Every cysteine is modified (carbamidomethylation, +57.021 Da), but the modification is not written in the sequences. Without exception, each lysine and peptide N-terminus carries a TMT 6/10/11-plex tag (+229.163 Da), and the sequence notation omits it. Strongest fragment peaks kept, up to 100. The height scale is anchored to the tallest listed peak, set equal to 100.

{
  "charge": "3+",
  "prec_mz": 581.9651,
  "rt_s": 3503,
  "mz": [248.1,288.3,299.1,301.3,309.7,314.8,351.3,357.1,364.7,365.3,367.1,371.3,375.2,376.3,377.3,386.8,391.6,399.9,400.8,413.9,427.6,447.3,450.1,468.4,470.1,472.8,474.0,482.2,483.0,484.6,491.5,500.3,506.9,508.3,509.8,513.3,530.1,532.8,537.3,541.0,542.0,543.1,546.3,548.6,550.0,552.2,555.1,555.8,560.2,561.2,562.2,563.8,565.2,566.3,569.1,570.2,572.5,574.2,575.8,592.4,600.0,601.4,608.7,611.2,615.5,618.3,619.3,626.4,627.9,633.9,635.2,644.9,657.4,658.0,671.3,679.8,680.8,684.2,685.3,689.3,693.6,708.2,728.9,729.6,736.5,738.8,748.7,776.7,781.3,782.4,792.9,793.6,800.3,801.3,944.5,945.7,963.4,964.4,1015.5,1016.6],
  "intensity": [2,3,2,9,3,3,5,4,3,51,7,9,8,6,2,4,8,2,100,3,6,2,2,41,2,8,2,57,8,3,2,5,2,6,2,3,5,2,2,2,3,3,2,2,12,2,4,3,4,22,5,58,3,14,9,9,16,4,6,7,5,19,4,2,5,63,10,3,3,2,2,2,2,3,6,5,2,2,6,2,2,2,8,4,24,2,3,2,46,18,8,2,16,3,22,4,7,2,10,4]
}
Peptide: HYAQAYYGWSLR [0.99]
Elemental formula: C80[13C]4H115N20[15N]O20
Precursor error: +0.2 ppm
Explained intensity: 60%
Bond coverage: 8 of 11
From protein: EEF1A lysine methyltransferase 4 (EEF1AKMT4, P0DPD7)
Residues: 185-196
Assigned peaks: {"301.3": "b(3)(2+)", "357.1": "y(3)-18", "365.3": "b(4)(2+)", "375.2": "y(3)", "400.8": "b(5)(2+)", "472.8": "y(7)(2+)", "482.2": "b(6)(2+)", "508.3": "y(8)(2+)", "561.2": "y(4)", "562.2": "y(4) 13C", "563.8": "b(7)(2+)", "572.5": "y(9)(2+)", "618.3": "y(5)", "619.3": "y(5) 13C", "685.3": "b(9)(2+)", "689.3": "y(11)(2+)", "781.3": "y(6)", "782.4": "y(6) 13C", "800.3": "b(5)", "801.3": "b(5) 13C", "944.5": "y(7)", "945.7": "y(7) 13C", "963.4": "b(6)", "964.4": "b(6) 13C", "1015.5": "y(8)", "1016.6": "y(8) 13C"}

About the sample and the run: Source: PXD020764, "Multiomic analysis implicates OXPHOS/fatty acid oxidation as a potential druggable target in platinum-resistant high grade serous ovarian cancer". Origin (species): Homo sapiens. Paired high grade serous ovarian cancer cell lines taken from three patients before and after acquiring platinum resistance were treated with carboplatin (8 and 24 hours) or vehicle, in biological triplicate, and profiled by multiomics to find pathways linked to resistance. These runs are the acetylome of the cell lines, multiplexed as six TMT-10plex groups, each with a pooled bridge channel. Sample details: material: cells; health: high grade serous ovarian cancer; extract: acetyl-lysine peptide enrichment (acetylome); multiplexed conditions: cell line pairs (platinum-sensitive and resistant), carboplatin 8 h, 24 h or vehicle, plus bridge channel. Cleavage enzyme: trypsin. The measurements used Orbitrap Fusion as the mass spectrometer and CID for fragmentation. Fragment tolerance: 0.5 m/z.